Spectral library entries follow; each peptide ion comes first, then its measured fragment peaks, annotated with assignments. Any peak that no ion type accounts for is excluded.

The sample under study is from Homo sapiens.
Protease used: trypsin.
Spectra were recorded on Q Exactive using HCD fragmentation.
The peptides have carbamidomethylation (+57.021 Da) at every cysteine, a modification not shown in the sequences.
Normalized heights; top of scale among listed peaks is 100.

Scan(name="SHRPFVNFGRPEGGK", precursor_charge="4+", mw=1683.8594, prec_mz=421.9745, mz_array=np.array([225.100, 350.691, 362.701, 400.213, 417.721, 419.723, 424.227, 481.249, 487.250, 487.600, 513.598, 533.289, 625.324, 700.373]), intensity_array=np.array([78, 49, 40, 93, 58, 57, 92, 100, 41, 96, 57, 44, 78, 64]), annotation=["b2+", "y7++", "b6++", "b10+++", "parent-NH3++++", "b7++", "y8++", "y9++", "y5+", "y13+++", "b14+++", "y14+++", "b5+", "y7+"])
How sure: 0.99